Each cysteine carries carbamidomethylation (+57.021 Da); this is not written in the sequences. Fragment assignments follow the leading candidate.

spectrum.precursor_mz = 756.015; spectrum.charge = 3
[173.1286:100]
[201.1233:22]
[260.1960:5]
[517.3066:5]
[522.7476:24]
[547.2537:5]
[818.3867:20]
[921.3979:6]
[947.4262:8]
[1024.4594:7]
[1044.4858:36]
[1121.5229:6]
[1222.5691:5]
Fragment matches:
ion	m/z
a2+	173.1286
b2+	201.1233
y2+	260.1960
y4+	517.3066
y9++	522.7476
y7+	818.3867
y8+	947.4262
y19-H2O++	1024.4594
y9+	1044.4858
b11+	1121.5229
b12+	1222.5691
Hits:
- TVGADDKGYVDTPEGDEEQLK - 90%
Modifications: none | Calculated mass: 2265.0285 Da | Matched intensity: 96% | From protein: Cathepsin L-like (cpl-1, O45734) | Protein positions: 223-243 | Taxon: Caenorhabditis elegans

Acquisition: Derived from Caenorhabditis elegans. Conditions of this sample: material: whole animals, neuronal proteins labelled by TurboID; genotype: pkc-1(nj3) loss of function; pan-neuronal TurboID; time: young adult; extract: streptavidin-enriched proteins, total peptides. The digestion used trypsin. Setup: Q Exactive HF, HCD.